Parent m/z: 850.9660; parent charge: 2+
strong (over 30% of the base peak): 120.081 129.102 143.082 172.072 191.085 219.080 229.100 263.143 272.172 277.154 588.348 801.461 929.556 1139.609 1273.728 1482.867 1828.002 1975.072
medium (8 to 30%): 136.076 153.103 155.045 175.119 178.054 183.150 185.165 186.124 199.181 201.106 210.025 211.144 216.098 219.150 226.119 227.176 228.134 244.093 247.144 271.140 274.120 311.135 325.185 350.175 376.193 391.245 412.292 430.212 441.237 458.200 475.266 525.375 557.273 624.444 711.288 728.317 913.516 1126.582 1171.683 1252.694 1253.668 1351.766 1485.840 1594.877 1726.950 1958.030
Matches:
  GKLLIVDDNGNLVSML (confidence 0.90)
Molecular formula: C74H129N19O24S; Calculated mass: 1699.9179 Da; Mass error: -0.2 ppm; Matched intensity: 13%; Cleavages seen: 8 of 15; Peptide ends: one end was not made by the enzyme; Stretches of unproven order: G1-K2, D7-N11, M15-L16
Fragment assignments:
| m/z | ion |
|---|---|
| 186.12 | b(2) |
| 263.14 | y(2) |
| 350.18 | y(3) |
| 412.29 | b(4) |
| 525.38 | b(5) |
| 624.44 | b(6) |
| 1139.61 | b(11) |
| 1252.69 | b(12) |
| 1351.77 | b(13) |

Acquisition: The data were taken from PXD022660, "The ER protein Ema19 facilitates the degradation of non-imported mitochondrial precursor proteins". Organisms in this study: Chlamydomonas reinhardtii and Saccharomyces cerevisiae. Conditions of this sample: material: cell lysate; medium: full medium with 2% glucose; extract: GFP-Trap co-immunoprecipitation, on-bead tryptic digest. The proteins were cleaved with trypsin. MS instrument: Q Exactive HF. Peaks come from MaxQuant's processed lists, in which most multiply charged fragments are given as 1+.